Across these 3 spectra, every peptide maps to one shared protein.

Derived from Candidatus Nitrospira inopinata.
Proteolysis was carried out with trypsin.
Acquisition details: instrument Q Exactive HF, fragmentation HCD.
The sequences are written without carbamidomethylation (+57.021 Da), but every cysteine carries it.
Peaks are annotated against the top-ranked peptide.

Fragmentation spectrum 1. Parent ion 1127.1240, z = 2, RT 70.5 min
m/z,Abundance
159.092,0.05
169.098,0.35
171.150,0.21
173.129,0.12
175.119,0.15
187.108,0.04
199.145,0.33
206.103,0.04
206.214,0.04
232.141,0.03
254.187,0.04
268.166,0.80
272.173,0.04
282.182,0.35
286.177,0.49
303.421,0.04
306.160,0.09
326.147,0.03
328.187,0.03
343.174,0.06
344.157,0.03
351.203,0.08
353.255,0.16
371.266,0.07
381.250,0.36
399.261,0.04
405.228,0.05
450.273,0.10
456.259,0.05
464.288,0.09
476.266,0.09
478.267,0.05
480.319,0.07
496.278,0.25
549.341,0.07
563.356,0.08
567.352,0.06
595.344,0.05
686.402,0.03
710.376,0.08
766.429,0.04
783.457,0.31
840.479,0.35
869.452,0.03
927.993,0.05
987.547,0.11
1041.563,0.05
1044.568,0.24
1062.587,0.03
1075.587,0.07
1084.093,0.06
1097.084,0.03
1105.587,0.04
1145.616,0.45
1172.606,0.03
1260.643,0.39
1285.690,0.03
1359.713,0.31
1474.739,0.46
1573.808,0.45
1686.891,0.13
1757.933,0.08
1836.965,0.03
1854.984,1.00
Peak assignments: 175.119 y1, 306.160 y2, 405.228 y3, 476.266 y4, 686.402 y6, 783.457 y7, 840.479 y8, 987.547 y9, 1044.568 y10, 1145.616 y11, 1260.643 y12, 1359.713 y13, 1474.739 y14, 1573.808 y15, 1686.891 y16, 1757.933 y17, 1854.984 y18, 927.993 y18²⁺, 199.145 b2, 286.177 b3, 399.261 b4, 567.352 b6, 766.429 y7-NH3, 1836.965 y18-H2O, 268.166 b3-H2O, 381.250 b4-H2O, 549.341 b6-H2O, 171.150 a2, 371.266 a4, 169.098 int. PA, 187.108 int. VS, 282.182 int. IPA, 328.187 int. IVD, 496.278 int. PAIVD, 595.344 int. PAIVDV
Suggested sequence: VVSIPAIVDVDTGFGPPLAVMR
Match confidence: very strong, 99%

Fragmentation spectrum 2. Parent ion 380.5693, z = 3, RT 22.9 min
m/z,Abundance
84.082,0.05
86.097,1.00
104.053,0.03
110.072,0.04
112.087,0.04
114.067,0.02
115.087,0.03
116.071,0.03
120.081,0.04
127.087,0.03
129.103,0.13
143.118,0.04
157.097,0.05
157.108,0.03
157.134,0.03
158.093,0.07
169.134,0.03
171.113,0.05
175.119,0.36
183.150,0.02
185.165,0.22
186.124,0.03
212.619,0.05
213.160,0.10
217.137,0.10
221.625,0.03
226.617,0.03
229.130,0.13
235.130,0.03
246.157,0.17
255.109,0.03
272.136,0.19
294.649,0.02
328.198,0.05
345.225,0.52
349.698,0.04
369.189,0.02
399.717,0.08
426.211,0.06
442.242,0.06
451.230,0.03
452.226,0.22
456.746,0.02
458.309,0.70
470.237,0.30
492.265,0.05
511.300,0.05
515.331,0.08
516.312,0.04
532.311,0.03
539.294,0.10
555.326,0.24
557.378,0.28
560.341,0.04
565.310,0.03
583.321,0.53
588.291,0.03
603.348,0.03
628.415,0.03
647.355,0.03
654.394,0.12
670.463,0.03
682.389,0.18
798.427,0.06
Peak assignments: 175.119 y1, 246.157 y2, 345.225 y3, 458.309 y4, 557.378 y5, 670.463 y6, 272.136 b2, 369.189 b3, 470.237 b4, 583.321 b5, 682.389 b6, 157.108 y1-H2O, 158.093 y1-NH3, 229.130 y2-NH3, 328.198 y3-NH3, 255.109 b2-NH3, 452.226 b4-H2O, 226.617 b4-H2O²⁺, 565.310 b5-H2O, 442.242 a4, 555.326 a5, 654.394 a6, 143.118 int. VA-CO, 171.113 int. VA, 185.165 int. LV-CO, 213.160 int. LV, 86.097 immonium L/I, 112.087 immonium R-NH3
Suggested sequence: RDPTLVIVAR
Match confidence: very strong, 99%

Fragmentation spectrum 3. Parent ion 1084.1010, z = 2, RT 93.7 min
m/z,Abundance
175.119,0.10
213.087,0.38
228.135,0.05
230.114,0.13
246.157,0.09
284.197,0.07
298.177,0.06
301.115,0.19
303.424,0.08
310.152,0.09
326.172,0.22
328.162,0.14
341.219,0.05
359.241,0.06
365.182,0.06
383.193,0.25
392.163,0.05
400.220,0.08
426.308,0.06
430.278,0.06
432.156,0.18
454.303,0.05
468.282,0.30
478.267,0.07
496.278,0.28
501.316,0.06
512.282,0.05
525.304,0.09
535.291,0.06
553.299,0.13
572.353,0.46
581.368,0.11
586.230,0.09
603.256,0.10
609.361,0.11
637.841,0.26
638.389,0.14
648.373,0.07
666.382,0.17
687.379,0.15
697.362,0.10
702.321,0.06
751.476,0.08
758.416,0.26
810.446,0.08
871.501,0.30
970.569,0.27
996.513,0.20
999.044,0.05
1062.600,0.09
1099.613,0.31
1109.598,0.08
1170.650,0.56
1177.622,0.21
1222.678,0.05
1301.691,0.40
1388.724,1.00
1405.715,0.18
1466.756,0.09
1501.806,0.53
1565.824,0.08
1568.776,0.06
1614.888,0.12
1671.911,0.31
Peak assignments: 175.119 y1, 246.157 y2, 359.241 y3, 430.278 y4, 501.316 y5, 572.353 y6, 687.379 y7, 758.416 y8, 871.501 y9, 970.569 y10, 1099.613 y11, 1170.650 y12, 1301.691 y13, 1388.724 y14, 1501.806 y15, 1614.888 y16, 1671.911 y17, 999.044 y20²⁺, 383.193 b4, 496.278 b5, 553.299 b6, 666.382 b7, 365.182 b4-H2O, 478.267 b5-H2O, 535.291 b6-H2O, 648.373 b7-H2O, 468.282 a5, 525.304 a6, 638.389 a7, 213.087 int. PD, 284.197 int. LGL, 326.172 int. LPD, 609.361 int. PDLGLL
Suggested sequence: GLPDLGLLSMAEVLADAAAIAR
Match confidence: very strong, 99%

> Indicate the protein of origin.
Methylisocitrate lyase (prpB, A0A0S4KU05).

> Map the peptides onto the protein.
GLPDLGLLSMAEVLADAAAIAR (56-77), VVSIPAIVDVDTGFGPPLAVMR (78-99), RDPTLVIVAR (149-158).

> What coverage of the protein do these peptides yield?
54 of its 307 residues (18%).